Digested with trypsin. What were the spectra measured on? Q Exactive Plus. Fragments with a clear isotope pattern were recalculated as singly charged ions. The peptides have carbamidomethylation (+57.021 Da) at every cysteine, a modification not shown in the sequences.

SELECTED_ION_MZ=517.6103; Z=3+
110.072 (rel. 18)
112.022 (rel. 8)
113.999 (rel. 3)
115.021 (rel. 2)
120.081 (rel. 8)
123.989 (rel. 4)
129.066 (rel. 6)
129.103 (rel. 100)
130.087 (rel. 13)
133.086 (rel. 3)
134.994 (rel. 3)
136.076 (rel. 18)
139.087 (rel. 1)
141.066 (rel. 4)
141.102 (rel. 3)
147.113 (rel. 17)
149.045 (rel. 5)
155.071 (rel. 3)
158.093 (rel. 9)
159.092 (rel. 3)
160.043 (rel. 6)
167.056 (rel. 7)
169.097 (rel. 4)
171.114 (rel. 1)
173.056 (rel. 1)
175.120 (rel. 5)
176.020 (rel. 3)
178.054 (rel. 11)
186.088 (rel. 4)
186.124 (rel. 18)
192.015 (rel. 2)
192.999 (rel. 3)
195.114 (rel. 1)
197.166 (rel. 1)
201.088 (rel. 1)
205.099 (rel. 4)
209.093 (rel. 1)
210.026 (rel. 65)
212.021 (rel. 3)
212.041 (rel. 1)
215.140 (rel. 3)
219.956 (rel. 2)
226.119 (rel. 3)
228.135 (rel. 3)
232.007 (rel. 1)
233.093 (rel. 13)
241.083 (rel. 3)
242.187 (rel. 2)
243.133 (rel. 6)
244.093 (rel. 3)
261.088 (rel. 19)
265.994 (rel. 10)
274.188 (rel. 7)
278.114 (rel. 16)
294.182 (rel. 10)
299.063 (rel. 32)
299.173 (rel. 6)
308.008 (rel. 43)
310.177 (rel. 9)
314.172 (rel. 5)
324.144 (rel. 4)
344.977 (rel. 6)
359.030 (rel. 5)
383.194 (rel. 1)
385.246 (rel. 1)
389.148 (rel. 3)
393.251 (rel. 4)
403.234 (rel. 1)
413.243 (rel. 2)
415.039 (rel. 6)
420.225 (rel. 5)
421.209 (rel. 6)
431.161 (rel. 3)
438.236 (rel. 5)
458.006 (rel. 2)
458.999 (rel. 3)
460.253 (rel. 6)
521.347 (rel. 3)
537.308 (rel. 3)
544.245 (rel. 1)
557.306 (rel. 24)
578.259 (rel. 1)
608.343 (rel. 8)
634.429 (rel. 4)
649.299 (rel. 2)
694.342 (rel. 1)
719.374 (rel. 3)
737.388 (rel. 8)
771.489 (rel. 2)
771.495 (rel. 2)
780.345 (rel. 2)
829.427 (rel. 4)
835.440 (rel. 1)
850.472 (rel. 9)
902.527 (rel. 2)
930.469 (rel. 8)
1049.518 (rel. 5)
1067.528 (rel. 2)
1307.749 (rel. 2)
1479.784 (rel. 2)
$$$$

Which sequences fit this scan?
AGDNKYMHLKVFK
Confidence: 99%
Other candidates: none close

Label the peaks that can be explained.
110.072,imm H
120.081,imm F
129.066,b2
129.103,y1-H2O
130.087,y1-NH3
136.076,imm Y
147.113,y1
244.093,b3
294.182,y2
393.251,y3
521.347,y4
634.429,y5
649.299,b6
694.342,b12-NH3(2+)
771.489,y6
780.345,b7
902.527,y7
1479.784,y12

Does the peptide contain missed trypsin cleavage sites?
missed=2; after K5 and K10.

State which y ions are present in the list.
y1, y2, y3, y4, y5, y6, y7 and y12.

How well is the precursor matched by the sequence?
The deviation from the calculated m/z of 517.6098 is +1.0 ppm.

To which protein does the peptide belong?
Cystatin-A (CSTA, P01040), residues 59 to 71.